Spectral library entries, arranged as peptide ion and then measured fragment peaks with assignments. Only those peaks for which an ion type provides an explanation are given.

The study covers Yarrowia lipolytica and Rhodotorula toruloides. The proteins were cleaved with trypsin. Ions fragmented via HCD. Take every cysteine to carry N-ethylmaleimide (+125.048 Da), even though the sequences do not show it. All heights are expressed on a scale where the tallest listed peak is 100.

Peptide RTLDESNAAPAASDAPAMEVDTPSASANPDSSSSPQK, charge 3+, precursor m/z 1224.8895
169.096 7 internal AP
240.132 5 internal AAP
372.223 17 y3
429.180 10 internal PAME
442.192 8 internal PAASD
459.255 5 y4
486.267 6 b4
513.230 7 internal PAASDA
528.247 11 internal PAMEV
546.291 3 y5
633.321 3 y6
643.278 7 internal PAMEVD
700.327 4 b14^2
720.351 9 y7
730.336 31 y15^2
735.846 5 b15^2
780.861 6 y16^2
816.381 7 b7
819.898 8 b17^2
835.368 4 y8
859.429 5 a8
885.417 3 b18^2
887.422 18 b8
930.460 10 a9
932.432 53 y9
949.935 9 b19^2
958.459 100 b9
999.469 7 b20^2
1046.473 19 y10
1092.995 5 y22-H2O^2
1098.983 4 b22-NH3^2
1101.990 8 y22^2
1102.498 14 y22^2 13C
1117.512 10 y11
1126.544 12 b11
1169.597 3 a12
1197.585 18 b12
1204.542 23 y12
1219.231 4 precursor-NH3^3
1275.578 6 y13
1284.604 6 b13
1349.599 7 y28-NH3^2
1358.107 11 y28^2
1362.619 4 y14
1363.619 4 y14 13C
1399.649 18 b14
1459.669 63 y15
1470.683 42 b15
1560.714 11 y16
1675.737 14 y17
1769.817 4 b18
Est. probability: 99%

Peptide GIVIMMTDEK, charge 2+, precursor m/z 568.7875
129.102 4 y1-H2O
130.086 1 y1-NH3
143.118 59 a2
147.112 4 y1
171.113 29 b2
185.165 27 internal IV-CO
213.159 9 internal IV
217.136 2 internal IM-CO
245.132 3 internal IM
258.146 6 y2-H2O
270.181 45 b3
276.155 10 y2
344.202 3 internal VIM
346.128 2 internal TDE
355.270 2 a4
383.266 6 b4
391.182 6 y3
434.201 3 y7^2
477.164 2 internal MTDE
479.165 3 internal MMTD
483.739 3 y8^2
492.231 15 y4
605.263 2 y5-H2O
623.272 35 y5
736.298 3 y6-H2O
754.311 100 y6
849.389 2 y7-H2O
867.394 80 y7
966.461 50 y8
Est. probability: 99%

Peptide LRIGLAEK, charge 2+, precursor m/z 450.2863
129.102 39 y1-H2O
130.086 36 y1-NH3
147.112 49 y1
201.087 2 internal AE
242.148 2 internal GLA
253.165 14 b2-NH3
258.144 21 y2-H2O
270.192 7 b2
276.155 12 y2
312.711 2 b6^2
347.192 8 y3
385.231 2 y7-NH3^2
393.745 3 y7^2
440.295 6 b4
441.282 16 precursor-H2O^2
441.775 10 precursor-NH3^2
517.299 3 y5
525.386 8 a5
536.356 3 b5-NH3
553.381 22 b5
596.423 25 a6
624.418 65 b6
630.381 10 y6
725.465 36 a7
753.460 100 b7
Est. probability: 99%

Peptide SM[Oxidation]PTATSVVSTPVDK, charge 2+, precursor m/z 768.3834
171.113 5 internal PT-CO
199.107 9 internal PT
235.074 22 b2
252.133 6 internal PTA-H2O
262.138 7 y2
270.145 10 internal PTA
371.192 6 internal PTAT
440.210 7 b5-CH4SO
458.259 26 y4
557.293 5 internal PTATSV
559.308 5 y5
642.345 17 y13-H2O^2
646.339 19 y6
651.350 84 y13^2
736.386 6 precursor-CH4SO^2
745.406 20 y7
931.511 25 y9
1032.553 30 y10
1103.589 23 y11
1204.644 11 y12
1283.670 9 y13-H2O
1301.691 100 y13
Est. probability: 99%